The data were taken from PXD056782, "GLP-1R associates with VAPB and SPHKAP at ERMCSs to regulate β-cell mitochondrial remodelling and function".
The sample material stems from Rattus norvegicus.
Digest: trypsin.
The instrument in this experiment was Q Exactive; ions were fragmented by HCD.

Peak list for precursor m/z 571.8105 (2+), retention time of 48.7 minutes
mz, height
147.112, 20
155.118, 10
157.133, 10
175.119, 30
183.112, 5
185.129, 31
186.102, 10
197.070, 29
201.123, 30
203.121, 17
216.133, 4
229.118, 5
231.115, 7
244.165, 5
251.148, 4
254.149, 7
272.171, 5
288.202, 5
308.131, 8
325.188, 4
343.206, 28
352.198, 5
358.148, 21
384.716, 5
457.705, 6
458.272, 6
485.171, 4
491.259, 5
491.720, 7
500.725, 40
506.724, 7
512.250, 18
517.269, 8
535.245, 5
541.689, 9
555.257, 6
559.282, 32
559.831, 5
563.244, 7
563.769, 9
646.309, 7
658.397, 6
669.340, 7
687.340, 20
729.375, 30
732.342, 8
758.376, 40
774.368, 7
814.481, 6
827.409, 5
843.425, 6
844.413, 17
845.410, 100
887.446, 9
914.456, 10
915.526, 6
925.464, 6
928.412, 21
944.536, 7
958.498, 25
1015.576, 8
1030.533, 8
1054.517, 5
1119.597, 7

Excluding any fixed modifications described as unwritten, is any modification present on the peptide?
Negative.

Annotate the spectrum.
y8 = 845.410; y7 = 758.376; y5 = 559.282; b2 = 185.129; y1 = 175.119; y3 = 343.206; y9 = 958.498; y6 = 687.340; a2 = 157.133; y6-H2O = 669.340; y8-H2O = 827.409

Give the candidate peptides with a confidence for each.
#1 LAISAQSEPAR [0.99]